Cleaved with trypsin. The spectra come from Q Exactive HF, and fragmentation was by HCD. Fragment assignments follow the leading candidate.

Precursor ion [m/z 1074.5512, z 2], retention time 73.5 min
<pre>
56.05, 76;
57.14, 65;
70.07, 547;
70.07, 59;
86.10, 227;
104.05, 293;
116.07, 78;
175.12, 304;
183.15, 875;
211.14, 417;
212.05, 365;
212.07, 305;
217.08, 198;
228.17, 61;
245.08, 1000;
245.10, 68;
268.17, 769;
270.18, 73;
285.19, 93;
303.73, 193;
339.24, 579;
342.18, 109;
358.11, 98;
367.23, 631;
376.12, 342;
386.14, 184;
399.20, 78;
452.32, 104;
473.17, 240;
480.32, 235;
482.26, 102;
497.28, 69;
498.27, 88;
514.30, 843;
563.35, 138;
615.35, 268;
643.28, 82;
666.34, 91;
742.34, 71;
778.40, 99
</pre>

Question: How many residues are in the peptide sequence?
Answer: Residue count: 19.

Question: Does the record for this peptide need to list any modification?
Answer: No, there is none to report.

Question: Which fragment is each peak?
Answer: 175.12 -> y1, 514.30 -> y4, 615.35 -> y5, 778.40 -> y6, 245.08 -> b2, 376.12 -> b3, 473.17 -> b4, 643.28 -> b6, 742.34 -> b7, 497.28 -> y4-17, 358.11 -> b3-18, 217.08 -> a2, 183.15 -> PI-28 internal, 211.14 -> PI internal, 268.17 -> PIG internal, 270.18 -> IGV internal, 342.18 -> MPI internal, 367.23 -> PIGV internal, 399.20 -> MPIG internal, 480.32 -> PIGVL internal, 70.07 -> imm. P, 86.10 -> imm. L/I, 104.05 -> imm. M

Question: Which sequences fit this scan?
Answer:
- DEMPIGVLTVDSIYTPIER (prob. 99%)

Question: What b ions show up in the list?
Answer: b2, b3, b4, b6 and b7.

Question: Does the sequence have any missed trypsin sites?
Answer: No missed sites.

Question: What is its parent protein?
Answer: DNA-directed RNA polymerase subunit alpha (rpoA, A0A3F3H3N8), residues 157 to 175.

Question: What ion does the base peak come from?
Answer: m/z 245.08 is assigned as b2, that is, the first 2 residues (DE), charge 1+.